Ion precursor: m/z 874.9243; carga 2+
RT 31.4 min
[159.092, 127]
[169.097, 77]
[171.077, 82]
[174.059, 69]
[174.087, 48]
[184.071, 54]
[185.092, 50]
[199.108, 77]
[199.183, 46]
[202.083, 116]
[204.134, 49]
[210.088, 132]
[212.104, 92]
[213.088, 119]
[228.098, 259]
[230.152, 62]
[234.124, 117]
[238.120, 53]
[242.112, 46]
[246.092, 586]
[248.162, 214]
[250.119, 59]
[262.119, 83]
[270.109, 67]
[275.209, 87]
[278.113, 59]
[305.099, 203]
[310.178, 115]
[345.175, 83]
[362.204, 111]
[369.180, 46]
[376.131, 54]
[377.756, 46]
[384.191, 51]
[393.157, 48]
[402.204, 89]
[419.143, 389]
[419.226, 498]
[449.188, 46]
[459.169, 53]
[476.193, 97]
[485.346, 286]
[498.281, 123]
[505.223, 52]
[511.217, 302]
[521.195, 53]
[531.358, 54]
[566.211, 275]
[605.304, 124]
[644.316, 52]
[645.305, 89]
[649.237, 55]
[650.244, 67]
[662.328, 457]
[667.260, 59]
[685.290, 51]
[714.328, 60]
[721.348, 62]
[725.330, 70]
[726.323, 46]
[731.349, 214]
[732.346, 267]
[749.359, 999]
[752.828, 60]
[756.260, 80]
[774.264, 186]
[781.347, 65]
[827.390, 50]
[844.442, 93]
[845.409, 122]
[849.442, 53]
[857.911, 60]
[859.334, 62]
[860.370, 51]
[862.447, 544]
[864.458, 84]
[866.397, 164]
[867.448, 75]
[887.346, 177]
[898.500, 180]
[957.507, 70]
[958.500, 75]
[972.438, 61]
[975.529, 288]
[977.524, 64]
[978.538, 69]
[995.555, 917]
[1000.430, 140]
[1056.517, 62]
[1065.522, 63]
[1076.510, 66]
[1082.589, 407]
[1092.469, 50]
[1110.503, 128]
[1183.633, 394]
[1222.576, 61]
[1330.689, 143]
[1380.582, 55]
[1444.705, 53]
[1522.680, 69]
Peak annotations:
| m/z | ion |
|---|---|
| 995.555 | y9 |
| 1082.589 | y10 |
| 1183.633 | y11 |
| 419.143 | b3 |
| 511.217 | PPSND internal |
| 485.346 | y4 |
| 566.211 | b4 |
| 305.099 | b2 |
| 898.500 | y8 |
| 498.281 | y9 2+ |
| 275.209 | y2 |
| 174.059 | b1 |
| 667.260 | b5 |
| 369.180 | SPPS internal |
Assignment: (+42.01)-MMNFTSPPSNDPIKK (confidence 0.99)
Modifications: acetylation on the N-terminus
Monoisotopic mass: 1747.8273 Da
Error: +3.8 ppm
Backbone bonds with an ion: 9 of 14
Measured neutral mass: 1747.834 Da

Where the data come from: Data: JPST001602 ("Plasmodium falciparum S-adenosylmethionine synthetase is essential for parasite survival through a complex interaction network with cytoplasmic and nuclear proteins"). Experimental condition: organism: Plasmodium falciparum; strain: NF54; extract: streptavidin pull-down of biotinylated proteins; method: nanoLC-MS/MS Orbitrap Exploris 480 DDA positive mode. Enzyme: trypsin. Fragmentation: HCD.